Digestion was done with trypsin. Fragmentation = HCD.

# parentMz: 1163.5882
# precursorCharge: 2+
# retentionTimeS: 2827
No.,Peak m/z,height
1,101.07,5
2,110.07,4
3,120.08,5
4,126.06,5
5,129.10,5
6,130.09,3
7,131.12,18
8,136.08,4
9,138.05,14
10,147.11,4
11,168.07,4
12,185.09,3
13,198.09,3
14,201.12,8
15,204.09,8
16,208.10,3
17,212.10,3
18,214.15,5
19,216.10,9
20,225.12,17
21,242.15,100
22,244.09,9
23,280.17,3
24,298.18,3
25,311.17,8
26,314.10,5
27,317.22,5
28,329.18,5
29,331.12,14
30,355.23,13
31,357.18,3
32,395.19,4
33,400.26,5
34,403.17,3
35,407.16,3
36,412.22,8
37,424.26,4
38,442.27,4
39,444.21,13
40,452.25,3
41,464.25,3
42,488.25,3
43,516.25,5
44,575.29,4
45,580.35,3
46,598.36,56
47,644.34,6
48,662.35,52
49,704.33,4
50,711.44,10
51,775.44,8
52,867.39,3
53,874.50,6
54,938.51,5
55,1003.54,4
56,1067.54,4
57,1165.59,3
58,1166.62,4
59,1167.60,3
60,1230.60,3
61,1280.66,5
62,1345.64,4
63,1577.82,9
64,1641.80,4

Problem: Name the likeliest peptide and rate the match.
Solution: LQISQDPSLNYEYLPTM(+15.99)GLK
Confidence: 0.99
Not ruled out: -

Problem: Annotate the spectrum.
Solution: 101.07 -> immonium Q, 129.10 -> y1-H2O, 130.09 -> y1-NH3, 136.08 -> immonium Y, 147.11 -> y1, 185.09 -> int(PS), 198.09 -> int(SQ-H2O), 201.12 -> int(IS), 214.15 -> a2, 216.10 -> int(SQ), 225.12 -> b2-NH3, 242.15 -> b2, 244.09 -> int(QD), 280.17 -> int(PSL-H2O), 298.18 -> int(PSL), 311.17 -> int(QIS-H2O), 317.22 -> y3, 329.18 -> int(QIS), 331.12 -> int(SQD), 355.23 -> b3, 400.26 -> y4-CH4SO, 403.17 -> int(PTM(+15.99)G), 407.16 -> int(NYE), 412.22 -> int(PSLN), 424.26 -> b4-H2O, 442.27 -> b4, 444.21 -> int(ISQD), 464.25 -> y4, 516.25 -> int(PTM(+15.99)GL), 575.29 -> int(PSLNY), 598.36 -> y6-CH4SO, 644.34 -> y6-H2O, 662.35 -> y6, 704.33 -> int(PSLNYE), 711.44 -> y7-CH4SO, 775.44 -> y7, 874.50 -> y8-CH4SO, 938.51 -> y8, 1067.54 -> y9, 1230.60 -> y10, 1280.66 -> y11-CH4SO, 1577.82 -> y14-CH4SO

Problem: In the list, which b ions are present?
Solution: b2, b3 and b4.